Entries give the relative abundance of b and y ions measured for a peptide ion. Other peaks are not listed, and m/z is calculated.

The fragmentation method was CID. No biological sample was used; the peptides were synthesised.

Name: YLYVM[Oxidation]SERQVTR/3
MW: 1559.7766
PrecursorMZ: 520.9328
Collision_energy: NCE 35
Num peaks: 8
277.155 80 b2
440.218 30 b3
503.294 20 y4
511.756 50 y8 2+
561.290 90 y9 2+
643.316 999 b10 2+
659.395 40 y5
699.364 40 y11 2+

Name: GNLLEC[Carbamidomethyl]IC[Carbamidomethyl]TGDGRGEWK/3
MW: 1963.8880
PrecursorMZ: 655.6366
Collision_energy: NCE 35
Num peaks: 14
285.156 100 b3
333.192 20 y2
366.693 10 y6 2+
398.240 50 b4
452.717 20 y8 2+
503.241 10 y9 2+
527.282 20 b5
583.256 90 y10 2+
639.798 40 y11 2+
719.814 270 y12 2+
784.335 999 y13 2+
816.859 30 b15 2+
840.877 829 y14 2+
897.419 230 y15 2+

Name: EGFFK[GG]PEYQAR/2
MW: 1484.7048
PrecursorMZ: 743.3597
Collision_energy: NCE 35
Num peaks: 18
334.140 20 b3
374.215 20 y3
481.208 10 b4
503.259 80 y7 2+
537.278 100 y4
556.756 10 b8 2+
576.793 120 y8 2+
620.785 30 b9 2+
650.328 40 y9 2+
666.321 10 y5
678.838 30 y10 2+
723.346 250 b5
763.373 999 y6
949.441 10 b7
1005.511 80 y7
1112.505 20 b8
1152.580 20 y8
1311.600 10 b10

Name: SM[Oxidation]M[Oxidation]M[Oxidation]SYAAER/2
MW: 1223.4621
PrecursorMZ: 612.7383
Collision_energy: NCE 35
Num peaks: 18
175.119 40 y1
235.075 210 b2
304.162 240 y2
305.153 20 y5 2+
375.199 480 y3
382.110 100 b3
446.236 559 y4
495.705 719 y8 2+
529.146 170 b4
569.222 210 y9 2+
609.299 40 y5
696.331 430 y6
779.241 210 b6
843.367 410 y7
850.278 160 b7
921.315 130 b8
990.402 999 y8
1050.358 120 b9

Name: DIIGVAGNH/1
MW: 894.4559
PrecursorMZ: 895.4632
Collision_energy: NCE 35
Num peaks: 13
270.120 70 y2
327.141 290 y3
342.202 60 b3
398.178 739 y4
399.224 230 b4
497.247 230 y5
498.292 270 b5
554.268 999 y6
569.329 230 b6
626.351 140 b7
667.352 679 y7
740.394 240 b8
780.436 709 y8

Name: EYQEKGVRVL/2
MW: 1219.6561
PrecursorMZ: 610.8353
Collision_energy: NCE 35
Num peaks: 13
387.271 291 y3
421.172 83 b3
464.782 125 y8 2+
486.340 250 y4
495.754 333 b8 2+
543.361 999 y5
545.288 291 b9 2+
546.314 541 y9 2+
550.214 83 b4
671.456 458 y6
800.499 333 y7
834.399 83 b7
928.557 83 y8

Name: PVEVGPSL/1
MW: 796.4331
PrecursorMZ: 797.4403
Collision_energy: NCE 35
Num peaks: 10
316.187 420 y3
326.171 460 b3
373.208 380 y4
425.239 709 b4
472.277 999 y5
482.261 509 b5
579.314 100 b6
601.319 450 y6
666.346 519 b7
700.388 40 y7

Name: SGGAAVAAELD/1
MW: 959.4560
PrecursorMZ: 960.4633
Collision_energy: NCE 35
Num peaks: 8
443.225 70 b6
514.262 80 b7
518.246 50 y5
585.299 150 b8
617.314 50 y6
688.351 30 y7
714.342 589 b9
827.426 999 b10

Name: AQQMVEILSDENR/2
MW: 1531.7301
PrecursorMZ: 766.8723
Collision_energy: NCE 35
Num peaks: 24
289.162 50 y2
328.162 70 b3
418.204 80 y3
459.202 80 b4
488.241 10 y8 2+
533.231 360 y4
558.270 240 b5
603.295 30 y10 2+
620.263 999 y5
667.324 240 y11 2+
687.313 190 b6
731.354 10 y12 2+
733.348 609 y6
800.397 320 b7
846.432 300 y7
913.481 679 b8
975.474 609 y8
1000.513 230 b9
1074.543 250 y9
1115.540 40 b10
1205.583 160 y10
1244.583 60 b11
1333.642 140 y11
1358.626 30 b12

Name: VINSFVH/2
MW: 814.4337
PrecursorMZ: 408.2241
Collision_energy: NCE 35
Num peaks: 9
156.077 20 y1
213.160 330 b2
255.145 10 y2
327.203 50 b3
358.690 30 y6 2+
402.214 20 y3
489.246 80 y4
603.289 999 y5
716.373 30 y6

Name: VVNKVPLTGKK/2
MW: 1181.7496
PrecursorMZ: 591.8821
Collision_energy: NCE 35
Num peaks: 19
199.144 60 b2
313.187 80 b3
332.229 20 y3
433.277 50 y4
435.792 20 y8 2+
441.282 200 b4
492.814 579 y9 2+
518.829 30 b10 2+
540.350 500 b5
542.348 160 y10 2+
546.361 20 y5
643.414 999 y6
742.482 529 y7
750.487 40 b7
851.535 40 b8
870.577 120 y8
908.556 30 b9
984.620 190 y9
1036.651 110 b10

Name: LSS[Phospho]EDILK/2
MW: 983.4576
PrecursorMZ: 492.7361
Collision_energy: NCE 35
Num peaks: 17
147.113 210 y1
201.123 549 b2
244.658 50 y4 2+
260.197 330 y2
309.179 10 y5 2+
368.122 130 b3
373.281 400 y3
392.678 90 y6 2+
436.194 290 y7 2+
488.308 30 y4
497.164 20 b4
612.191 190 b5
617.350 370 y5
725.275 90 b6
784.349 999 y6
838.359 150 b7
871.381 689 y7